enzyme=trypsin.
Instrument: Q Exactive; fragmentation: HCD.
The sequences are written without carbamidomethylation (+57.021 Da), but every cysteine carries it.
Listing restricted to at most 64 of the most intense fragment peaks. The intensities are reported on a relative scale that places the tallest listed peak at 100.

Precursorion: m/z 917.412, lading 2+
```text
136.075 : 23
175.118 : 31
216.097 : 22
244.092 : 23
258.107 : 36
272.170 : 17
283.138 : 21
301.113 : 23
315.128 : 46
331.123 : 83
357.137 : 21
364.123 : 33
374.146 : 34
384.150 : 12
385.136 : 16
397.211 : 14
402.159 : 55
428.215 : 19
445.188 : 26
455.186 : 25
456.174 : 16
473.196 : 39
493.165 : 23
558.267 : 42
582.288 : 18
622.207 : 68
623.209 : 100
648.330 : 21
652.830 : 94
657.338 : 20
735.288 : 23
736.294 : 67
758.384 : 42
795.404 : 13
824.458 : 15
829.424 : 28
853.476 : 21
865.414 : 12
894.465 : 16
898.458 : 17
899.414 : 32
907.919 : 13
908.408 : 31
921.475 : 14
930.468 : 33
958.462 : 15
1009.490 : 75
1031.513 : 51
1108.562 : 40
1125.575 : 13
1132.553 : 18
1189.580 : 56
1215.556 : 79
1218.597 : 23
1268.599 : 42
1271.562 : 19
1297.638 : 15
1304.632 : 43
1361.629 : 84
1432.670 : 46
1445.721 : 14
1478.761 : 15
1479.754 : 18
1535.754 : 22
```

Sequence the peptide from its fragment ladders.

Neutral mass 1832.809 Da (precursor m/z 917.412, 2+).

Stepping through the y ions from the C-terminus, beginning from water plus a proton (19.018):
y? 374.146: +355.128 = a gap that this step does not resolve
y? 445.188: +71.042 = A
y? 558.267: +113.079 = L/I
y? 657.338: +99.071 = V
y? 758.384: +101.046 = T
y? 829.424: +71.040 = A
y? 930.468: +101.044 = T
y? 1031.513: +101.045 = T
y? 1132.553: +101.040 = T
y? 1189.580: +57.027 = G
y? 1361.629: +172.049 = a gap consistent with D + G
y? 1432.670: +71.041 = A
From the last y ion up to MH+: 401.15 = a gap that this step does not resolve

b series, read from the N-terminus, starting from a proton (1.007):
b2 216.097: +215.090 = a gap consistent with N + T, or Q + S
b3 331.123: +115.026 = D
b4 402.159: +71.036 = A
b5 473.196: +71.037 = A

These steps get as far as {215.090}DAA{172.049}GTTTATVLA{355.128}, leaving the gaps open. Each L may be isoleucine.

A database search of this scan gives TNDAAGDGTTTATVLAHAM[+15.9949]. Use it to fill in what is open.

215.090 = TN (calculated 215.091)
172.049 = GD (calculated 172.048)
355.128 = HAM[+15.9949] (calculated 355.131)
Whole peptide: calculated 1832.821 Da, measured 1832.809.

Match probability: 95%
Assignments: 216.097 -> b2, 244.092 -> internal-AGD, 258.107 -> internal-DAA, 301.113 -> internal-NDA, 315.128 -> internal-DAAG, 331.123 -> b3, 374.146 -> y3, 384.150 -> b4-H2O, 385.136 -> b4-NH3, 402.159 -> b4, 445.188 -> y4, 455.186 -> b5-H2O, 456.174 -> b5-NH3, 473.196 -> b5, 558.267 -> y5, 657.338 -> y6, 758.384 -> y7, 829.424 -> y8, 908.408 -> precursor-H2O++, 930.468 -> y9, 1031.513 -> y10, 1132.553 -> y11, 1189.580 -> y12, 1297.638 -> y14-CH4SO, 1361.629 -> y14, 1432.670 -> y15